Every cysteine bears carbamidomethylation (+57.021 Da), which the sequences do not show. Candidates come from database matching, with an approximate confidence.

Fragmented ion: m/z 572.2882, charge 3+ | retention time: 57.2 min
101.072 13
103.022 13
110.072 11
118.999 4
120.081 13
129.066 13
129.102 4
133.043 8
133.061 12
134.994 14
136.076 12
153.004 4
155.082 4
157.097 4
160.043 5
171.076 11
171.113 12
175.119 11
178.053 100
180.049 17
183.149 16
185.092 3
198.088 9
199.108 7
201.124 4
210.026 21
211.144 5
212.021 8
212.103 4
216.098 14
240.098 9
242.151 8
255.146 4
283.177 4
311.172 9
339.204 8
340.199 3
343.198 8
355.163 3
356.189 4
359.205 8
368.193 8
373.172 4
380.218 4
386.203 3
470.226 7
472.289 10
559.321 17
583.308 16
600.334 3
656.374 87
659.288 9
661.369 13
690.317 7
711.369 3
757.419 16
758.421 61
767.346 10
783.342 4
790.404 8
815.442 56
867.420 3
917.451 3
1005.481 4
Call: TPSSPLQSCTPSLSPR
Assignment confidence: almost certain
PTMs: only the fixed ones; Elemental formula: C71H119N21O26S; Calculated mass: 1713.8356 Da; Protein's organism: Homo sapiens; Observed mass: 1713.843 Da; Stretches of unproven order: T1-P2, S14-P15
Annotation:
* 175.119 = y1
* 359.205 = y3
* 472.289 = y4
* 559.321 = y5
* 656.374 = y6
* 757.419 = y7
* 917.451 = y8
* 199.108 = b2
* 373.172 = b4
* 470.226 = b5
* 583.308 = b6
* 711.369 = b7
* 255.146 = y2-NH3
* 355.163 = b4-H2O
* 171.113 = a2
* 339.204 = int PLQ
* 101.072 = imm. Q
* 133.043 = imm. C(cam)

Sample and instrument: The sample analysed here came from Homo sapiens. Sample conditions: strain: U2OS; material: cells; method: Q Exactive HF. The proteins underwent trypsin digestion. Which fragmentation method? HCD.